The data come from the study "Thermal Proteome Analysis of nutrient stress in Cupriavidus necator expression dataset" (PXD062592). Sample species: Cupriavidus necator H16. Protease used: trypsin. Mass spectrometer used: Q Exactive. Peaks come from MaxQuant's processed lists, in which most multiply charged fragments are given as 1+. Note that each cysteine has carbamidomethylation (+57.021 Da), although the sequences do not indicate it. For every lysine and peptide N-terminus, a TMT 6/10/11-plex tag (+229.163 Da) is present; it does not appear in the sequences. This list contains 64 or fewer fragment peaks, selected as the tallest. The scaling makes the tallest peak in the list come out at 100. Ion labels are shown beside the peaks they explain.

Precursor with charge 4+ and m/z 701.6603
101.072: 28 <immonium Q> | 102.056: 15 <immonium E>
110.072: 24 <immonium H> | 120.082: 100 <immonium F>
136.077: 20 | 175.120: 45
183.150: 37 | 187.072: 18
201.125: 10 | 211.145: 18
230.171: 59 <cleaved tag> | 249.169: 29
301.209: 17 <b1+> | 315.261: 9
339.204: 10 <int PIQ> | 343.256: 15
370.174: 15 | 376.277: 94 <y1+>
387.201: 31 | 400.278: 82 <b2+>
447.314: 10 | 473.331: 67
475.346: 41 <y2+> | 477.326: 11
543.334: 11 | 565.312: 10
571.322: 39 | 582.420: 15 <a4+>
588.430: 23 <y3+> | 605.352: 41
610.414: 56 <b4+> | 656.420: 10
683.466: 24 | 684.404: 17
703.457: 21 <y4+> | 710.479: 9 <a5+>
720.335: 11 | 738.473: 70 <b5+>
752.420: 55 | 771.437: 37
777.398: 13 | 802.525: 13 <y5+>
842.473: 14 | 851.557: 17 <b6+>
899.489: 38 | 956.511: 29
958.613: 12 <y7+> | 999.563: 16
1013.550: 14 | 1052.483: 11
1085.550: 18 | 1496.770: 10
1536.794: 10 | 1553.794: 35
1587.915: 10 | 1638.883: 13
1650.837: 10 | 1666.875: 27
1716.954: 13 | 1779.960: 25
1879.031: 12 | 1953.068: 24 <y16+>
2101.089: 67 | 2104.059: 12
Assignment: AVPIQIPLGAEDHFQGVVDLVK
Match confidence: 0.99
Mods: only the fixed ones | Calculated mass: 2802.6049 Da | Mass error: +2.5 ppm | Share of listed intensity explained: 43% | Backbone bonds with an ion: 11 of 21 | Protein match: Elongation factor G (fusA, Q0K4Z4) | Protein positions: 166-187 | Species: Cupriavidus necator | Stretches of unproven order: P3-I4, P7-Q15, G16-V17